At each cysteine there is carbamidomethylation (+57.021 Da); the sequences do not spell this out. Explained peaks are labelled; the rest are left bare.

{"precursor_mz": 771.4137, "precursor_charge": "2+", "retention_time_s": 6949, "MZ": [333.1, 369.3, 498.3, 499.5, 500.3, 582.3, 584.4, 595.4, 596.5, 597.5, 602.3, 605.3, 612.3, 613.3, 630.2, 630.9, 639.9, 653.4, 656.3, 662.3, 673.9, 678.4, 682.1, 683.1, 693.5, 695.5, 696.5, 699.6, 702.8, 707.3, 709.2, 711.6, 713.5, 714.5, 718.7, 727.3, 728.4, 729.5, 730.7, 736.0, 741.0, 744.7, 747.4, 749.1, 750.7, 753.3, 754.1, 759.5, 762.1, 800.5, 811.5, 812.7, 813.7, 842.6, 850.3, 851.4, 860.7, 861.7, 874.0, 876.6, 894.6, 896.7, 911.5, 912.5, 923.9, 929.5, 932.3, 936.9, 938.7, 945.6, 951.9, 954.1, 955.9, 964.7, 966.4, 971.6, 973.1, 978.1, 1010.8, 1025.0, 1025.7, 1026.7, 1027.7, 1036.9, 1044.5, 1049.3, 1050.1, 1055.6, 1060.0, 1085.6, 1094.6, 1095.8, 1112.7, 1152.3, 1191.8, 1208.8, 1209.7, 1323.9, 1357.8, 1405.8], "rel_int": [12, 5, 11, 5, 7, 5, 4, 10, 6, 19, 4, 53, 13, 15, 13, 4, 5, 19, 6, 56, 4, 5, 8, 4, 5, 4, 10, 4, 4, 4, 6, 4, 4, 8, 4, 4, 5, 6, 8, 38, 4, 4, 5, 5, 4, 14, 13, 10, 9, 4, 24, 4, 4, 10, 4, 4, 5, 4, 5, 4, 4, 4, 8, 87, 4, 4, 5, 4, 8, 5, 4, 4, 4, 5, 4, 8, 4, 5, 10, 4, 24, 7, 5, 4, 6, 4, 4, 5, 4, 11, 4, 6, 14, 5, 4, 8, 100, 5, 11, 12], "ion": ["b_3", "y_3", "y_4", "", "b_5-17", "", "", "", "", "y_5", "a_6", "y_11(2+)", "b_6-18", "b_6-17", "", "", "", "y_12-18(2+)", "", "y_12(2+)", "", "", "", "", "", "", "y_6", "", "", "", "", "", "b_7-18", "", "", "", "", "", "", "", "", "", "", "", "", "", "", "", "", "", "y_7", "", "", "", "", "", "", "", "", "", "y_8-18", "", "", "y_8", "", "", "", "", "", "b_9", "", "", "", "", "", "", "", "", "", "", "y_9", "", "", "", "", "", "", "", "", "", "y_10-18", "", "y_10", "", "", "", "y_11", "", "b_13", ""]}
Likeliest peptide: FANPSITDVVEAIR[Label:13C(6)15N(4)] - 0.99
Chemical formula: C62[13C]6H110N14[15N]4O22; Theoretical neutral mass: 1540.8125 Da; Precursor mass error: +0.2 ppm; Backbone bonds with an ion: 11 of 13; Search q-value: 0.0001; From protein: Uncharacterized protein (NWMN_0271, A0A0H3K9E4); Location: 246-259; Organism: Staphylococcus aureus; Precursor neutral mass: 1540.813 Da

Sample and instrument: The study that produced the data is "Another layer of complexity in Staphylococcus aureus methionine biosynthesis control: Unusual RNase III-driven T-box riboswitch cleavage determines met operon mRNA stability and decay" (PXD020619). Organism: Staphylococcus aureus subsp. aureus str. Newman. The digestion used trypsin. Fragmentation method: CID. The fragment scans are low resolution (about ±0.5 m/z).